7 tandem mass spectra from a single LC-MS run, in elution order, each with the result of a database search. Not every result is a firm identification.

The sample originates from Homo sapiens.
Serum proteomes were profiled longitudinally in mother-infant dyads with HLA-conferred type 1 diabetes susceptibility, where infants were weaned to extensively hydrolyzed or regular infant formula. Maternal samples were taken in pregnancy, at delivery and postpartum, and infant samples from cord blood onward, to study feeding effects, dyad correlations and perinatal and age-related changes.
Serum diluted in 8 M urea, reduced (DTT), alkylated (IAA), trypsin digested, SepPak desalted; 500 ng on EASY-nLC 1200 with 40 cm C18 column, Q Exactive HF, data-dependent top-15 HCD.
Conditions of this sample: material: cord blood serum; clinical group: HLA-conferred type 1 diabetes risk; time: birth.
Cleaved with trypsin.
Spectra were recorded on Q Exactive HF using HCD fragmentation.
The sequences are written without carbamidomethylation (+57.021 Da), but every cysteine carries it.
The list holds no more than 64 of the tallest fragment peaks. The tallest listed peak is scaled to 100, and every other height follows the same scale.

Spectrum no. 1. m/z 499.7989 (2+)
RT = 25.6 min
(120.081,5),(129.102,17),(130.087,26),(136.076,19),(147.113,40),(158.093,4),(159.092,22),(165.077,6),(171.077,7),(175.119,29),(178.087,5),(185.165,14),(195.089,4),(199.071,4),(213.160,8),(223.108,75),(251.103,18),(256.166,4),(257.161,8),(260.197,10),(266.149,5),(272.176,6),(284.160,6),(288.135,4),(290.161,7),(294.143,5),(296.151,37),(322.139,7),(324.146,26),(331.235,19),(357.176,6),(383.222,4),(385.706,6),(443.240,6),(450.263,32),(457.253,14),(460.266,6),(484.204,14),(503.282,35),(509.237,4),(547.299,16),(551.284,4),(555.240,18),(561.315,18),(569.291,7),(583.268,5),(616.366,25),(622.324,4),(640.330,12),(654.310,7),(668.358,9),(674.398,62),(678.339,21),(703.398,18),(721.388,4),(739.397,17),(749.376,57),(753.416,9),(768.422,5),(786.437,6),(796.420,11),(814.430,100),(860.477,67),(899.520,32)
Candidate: VLT(-18.01)SLGDAIK 90%
Mods: dehydration on T3; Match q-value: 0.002; Protein's organism: Homo sapiens; Neutral mass: 997.583 Da
Marked peaks:
147.113	y1
503.282	y5
450.263	y9++
899.520	y9
130.087	y1-NH3
616.366	y6
331.235	y3
703.398	y7
739.397	b8
129.102	y1-H2O
185.165	a2
260.197	y2
668.358	b7
213.160	b2
284.160	LT(-18.01)S internal
357.176	LGDA internal
786.437	y8
768.422	y8-H2O
266.149	LT(-18.01)S-H2O internal
721.388	b8-H2O

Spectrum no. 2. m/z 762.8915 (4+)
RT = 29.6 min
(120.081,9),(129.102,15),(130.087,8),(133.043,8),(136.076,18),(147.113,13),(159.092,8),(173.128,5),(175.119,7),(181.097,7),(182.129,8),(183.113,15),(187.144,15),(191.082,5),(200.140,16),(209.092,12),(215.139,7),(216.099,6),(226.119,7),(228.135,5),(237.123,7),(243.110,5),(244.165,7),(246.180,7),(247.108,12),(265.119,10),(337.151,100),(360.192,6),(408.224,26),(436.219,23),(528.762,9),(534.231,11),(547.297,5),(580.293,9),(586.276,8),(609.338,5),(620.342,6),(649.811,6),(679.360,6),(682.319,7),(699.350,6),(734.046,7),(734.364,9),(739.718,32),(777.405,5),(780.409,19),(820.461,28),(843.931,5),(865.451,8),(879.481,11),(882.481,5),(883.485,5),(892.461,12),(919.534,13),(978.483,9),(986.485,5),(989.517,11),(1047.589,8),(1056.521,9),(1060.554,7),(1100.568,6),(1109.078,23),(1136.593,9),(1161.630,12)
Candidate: EPQVYTLPPSREEMTKNQVSLTCLVK isolated at M+1 85%
Mods: only the fixed ones; Neutral mass: 3047.537 Da (M+1 peak)
Marked peaks:
337.151	b3-H2O
739.718	y19+++
820.461	y7
1109.078	y19++
436.219	b4-H2O
136.076	imm. Y
200.140	QV-CO internal
187.144	TL-CO internal
129.102	y1-H2O
919.534	y8
147.113	y1
1161.630	y10
247.108	YT-H2O internal
209.092	b2-H2O
265.119	YT internal
1056.521	b18-NH3++
865.451	y22+++
130.087	y1-NH3
133.043	imm. C(cam)
1047.589	y9
226.119	PQ internal
215.139	TL internal
1060.554	y18++
246.180	y2
237.123	YT-CO internal
699.350	b12++
620.342	y5
1100.568	y19-NH3++
243.110	NQ internal
777.405	y20+++
228.135	QV internal

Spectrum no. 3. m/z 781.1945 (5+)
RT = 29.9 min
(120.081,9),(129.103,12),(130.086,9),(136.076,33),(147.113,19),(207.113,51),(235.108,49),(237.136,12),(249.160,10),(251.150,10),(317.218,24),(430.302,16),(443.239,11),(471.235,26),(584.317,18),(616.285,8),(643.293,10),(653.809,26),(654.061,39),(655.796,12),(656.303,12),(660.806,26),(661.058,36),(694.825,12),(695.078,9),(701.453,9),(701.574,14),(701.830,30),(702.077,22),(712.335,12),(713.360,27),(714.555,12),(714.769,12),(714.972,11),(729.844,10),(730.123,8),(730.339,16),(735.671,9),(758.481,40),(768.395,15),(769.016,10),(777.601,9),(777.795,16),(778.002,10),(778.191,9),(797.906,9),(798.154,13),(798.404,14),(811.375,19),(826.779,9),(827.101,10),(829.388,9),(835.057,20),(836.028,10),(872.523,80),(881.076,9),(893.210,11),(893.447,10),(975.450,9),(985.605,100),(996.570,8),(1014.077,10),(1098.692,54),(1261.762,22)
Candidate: SFVHLEPM(+15.99)SHELPCGHTQTVQAHYILNGGTLLGLK isolated at M+1 70%; or SFVHLEPM(+15.99)SHELPCGHTQTVQ(+0.98)AHYILNGGTLLGLK 5%; or SFVHLEPM(+15.99)SHELPCGHTQ(+0.98)TVQAHYILNGGTLLGLK 5%
Protein's organism: Homo sapiens; Neutral mass: 3900.936 Da (M+1 peak)
Marked peaks, assuming the first:
985.605	y10
872.523	y9
1098.692	y11
207.113	a2
235.108	b2
758.481	y8
136.076	imm. Y
713.360	b6
471.235	b4
317.218	y3
1261.762	y12
835.057	b22+++
811.375	b21+++
147.113	y1
584.317	b5
777.795	prec-NH3^5 isotope
430.302	y4
237.136	VH internal
129.103	y1-H2O
656.303	b11++ isotope
712.335	b12++
655.796	b11++
443.239	a4
251.150	HL internal
778.002	prec-NH3^5 2nd isotope
893.447	b8-CH4SO
1014.077	y19++
777.601	prec-NH3^5
735.671	b19+++
130.086	y1-NH3
701.453	y7
826.779	y23+++
120.081	imm. F

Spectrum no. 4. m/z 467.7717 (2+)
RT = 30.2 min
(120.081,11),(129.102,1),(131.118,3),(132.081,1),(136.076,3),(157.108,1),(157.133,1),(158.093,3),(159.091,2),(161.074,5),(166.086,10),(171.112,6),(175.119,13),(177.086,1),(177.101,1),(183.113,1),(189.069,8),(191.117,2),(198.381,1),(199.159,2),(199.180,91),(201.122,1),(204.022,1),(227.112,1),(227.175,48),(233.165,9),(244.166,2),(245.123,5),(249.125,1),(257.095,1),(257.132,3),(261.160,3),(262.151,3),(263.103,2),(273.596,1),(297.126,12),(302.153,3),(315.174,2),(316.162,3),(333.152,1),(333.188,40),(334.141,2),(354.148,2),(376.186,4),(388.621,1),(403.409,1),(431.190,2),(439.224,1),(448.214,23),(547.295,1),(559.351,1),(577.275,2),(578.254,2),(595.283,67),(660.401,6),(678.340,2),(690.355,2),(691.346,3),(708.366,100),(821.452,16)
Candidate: LLLS(+27.99)FWK 70%
Neutral mass: 933.529 Da
Marked peaks:
708.366	y5
199.180	a2
595.283	y4
227.175	b2
333.188	y2
821.452	y6
120.081	imm. F
376.186	LS(+27.99)F internal
691.346	y5-NH3
316.162	y2-NH3
690.355	y5-H2O
578.254	y4-NH3
159.091	imm. W
577.275	y4-H2O
263.103	S(+27.99)F internal
129.102	y1-H2O

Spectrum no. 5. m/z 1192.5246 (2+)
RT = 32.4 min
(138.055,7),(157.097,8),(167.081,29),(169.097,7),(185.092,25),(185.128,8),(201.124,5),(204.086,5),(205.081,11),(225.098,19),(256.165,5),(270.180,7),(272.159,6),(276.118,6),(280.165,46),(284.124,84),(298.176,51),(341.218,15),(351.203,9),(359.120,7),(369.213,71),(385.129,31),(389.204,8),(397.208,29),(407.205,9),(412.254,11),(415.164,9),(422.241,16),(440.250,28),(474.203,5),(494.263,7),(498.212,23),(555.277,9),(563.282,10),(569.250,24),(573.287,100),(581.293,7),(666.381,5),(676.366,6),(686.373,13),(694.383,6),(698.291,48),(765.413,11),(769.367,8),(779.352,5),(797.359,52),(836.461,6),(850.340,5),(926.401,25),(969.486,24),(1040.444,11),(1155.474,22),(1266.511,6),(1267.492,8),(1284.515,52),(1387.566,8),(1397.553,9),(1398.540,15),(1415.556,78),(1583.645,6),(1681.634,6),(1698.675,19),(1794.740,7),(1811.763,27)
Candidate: SHCIAEVENDEMPADLPSLAAD 99%
Mods: only the fixed ones; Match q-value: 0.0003; Protein's organism: Homo sapiens; Neutral mass: 2383.035 Da
Marked peaks:
573.287	y6
284.124	PAD internal
1415.556	b12
369.213	PSLA internal
797.359	b7
1284.515	b11
298.176	LPS internal
698.291	b6
280.165	LPS-H2O internal
385.129	b3
397.208	PADL internal
167.081	PS-H2O internal
440.250	PSLAA internal
1811.763	b16
185.092	PS internal
926.401	b8
569.250	b5
969.486	y10
498.212	b4
1155.474	b10
1698.675	b15
225.098	b2
1398.540	b12-NH3
686.373	y7
1040.444	b9
205.081	y2
1397.553	b12-H2O
555.277	y6-H2O
415.164	MPAD internal
157.097	PS-CO internal
1387.566	a12
389.204	y4
1267.492	b11-NH3
185.128	IA internal
769.367	a7
169.097	PA internal
359.120	END internal
1794.740	b16-NH3
494.263	PADLP internal
581.293	PADLPS internal
1266.511	b11-H2O
1583.645	b14
272.159	SLA internal
276.118	y3
1681.634	b15-NH3
201.124	SL internal
256.165	LAA internal
474.203	CIAE internal
779.352	b7-H2O

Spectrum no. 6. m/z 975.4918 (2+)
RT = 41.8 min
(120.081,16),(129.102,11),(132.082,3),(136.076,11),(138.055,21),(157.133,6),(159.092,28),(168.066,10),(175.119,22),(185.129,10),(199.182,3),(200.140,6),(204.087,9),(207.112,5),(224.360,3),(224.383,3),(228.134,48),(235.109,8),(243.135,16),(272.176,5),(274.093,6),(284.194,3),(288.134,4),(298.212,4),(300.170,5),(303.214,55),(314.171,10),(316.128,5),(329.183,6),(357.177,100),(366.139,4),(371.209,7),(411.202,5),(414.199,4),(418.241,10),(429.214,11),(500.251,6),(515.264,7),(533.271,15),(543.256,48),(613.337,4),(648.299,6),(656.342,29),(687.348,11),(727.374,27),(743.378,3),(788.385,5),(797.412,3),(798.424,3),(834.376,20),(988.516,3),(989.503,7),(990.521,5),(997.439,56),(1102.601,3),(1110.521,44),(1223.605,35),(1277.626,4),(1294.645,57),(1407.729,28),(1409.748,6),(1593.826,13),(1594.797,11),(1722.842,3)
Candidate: (+43.01)-ALEWLALIYWDDDKR 90%
Mods: carbamylation on the N-terminus; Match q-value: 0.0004; Protein's organism: Homo sapiens; Neutral mass: 1948.969 Da
Marked peaks:
357.177	b3
1294.645	y10
997.439	y7
303.214	y2
543.256	b4
228.134	b2
1110.521	y8
1223.605	y9
656.342	b5
159.092	imm. W
1407.729	y11
727.374	b6
175.119	y1
834.376	y6
243.135	LE internal
533.271	y4
136.076	imm. Y
429.214	LEW internal
418.241	y3
185.129	LA internal
371.209	WLA internal
515.264	a4
200.140	a2
157.133	LA-CO internal
329.183	a3
648.299	y5
500.251	EWLA internal
316.128	EW internal
300.170	WL internal
411.202	LEW-H2O internal
272.176	WL-CO internal
288.134	EW-CO internal
298.212	LAL internal
1277.626	y10-NH3
1722.842	y13
797.412	y12++

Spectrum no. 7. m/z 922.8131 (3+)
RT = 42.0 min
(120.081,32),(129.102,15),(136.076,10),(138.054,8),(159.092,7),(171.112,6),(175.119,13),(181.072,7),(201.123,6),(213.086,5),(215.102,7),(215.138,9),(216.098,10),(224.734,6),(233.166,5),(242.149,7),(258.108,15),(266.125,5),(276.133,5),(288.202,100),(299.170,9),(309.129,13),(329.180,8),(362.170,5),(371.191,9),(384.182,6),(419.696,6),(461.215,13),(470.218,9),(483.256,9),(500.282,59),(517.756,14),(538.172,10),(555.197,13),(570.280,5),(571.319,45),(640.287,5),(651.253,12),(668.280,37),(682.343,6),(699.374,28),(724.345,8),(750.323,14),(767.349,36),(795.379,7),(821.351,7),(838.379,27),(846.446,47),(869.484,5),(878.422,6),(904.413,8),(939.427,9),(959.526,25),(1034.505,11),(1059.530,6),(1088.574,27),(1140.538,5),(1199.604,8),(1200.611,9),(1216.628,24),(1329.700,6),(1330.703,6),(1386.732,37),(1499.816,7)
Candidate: (+43.01)-HQMDLVATLSQLGLQELFQAPDLR 90%
Mods: carbamylation on the N-terminus; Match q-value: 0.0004; Protein's organism: Homo sapiens; Neutral mass: 2765.417 Da
Marked peaks:
288.202	y2
500.282	y4
846.446	y7
571.319	y5
1386.732	y12
668.280	b5
767.349	b6
120.081	imm. F
699.374	y6
838.379	b7
1088.574	y9
959.526	y8
1216.628	y10
258.108	QE internal
750.323	b6-NH3
517.756	b9-H2O++
175.119	y1
461.215	b8-H2O++
309.129	b2
555.197	b4
651.253	b5-NH3
1034.505	b9-H2O
216.098	SQ internal
538.172	b4-NH3
371.191	LQE internal
939.427	b8
483.256	y4-NH3
299.170	QLG internal
470.218	b8++
215.138	TL internal
1200.611	y10-NH3 isotope
1199.604	y10-NH3
329.180	LSQ internal
242.149	QL internal
821.351	b7-NH3
181.072	b1
1499.816	y13
1330.703	y11 isotope
384.182	b6++
1329.700	y11
171.112	VA internal
682.343	y6-NH3
201.123	LS internal
419.696	b7++
570.280	b10++
276.133	FQ internal
213.086	PD internal
640.287	a5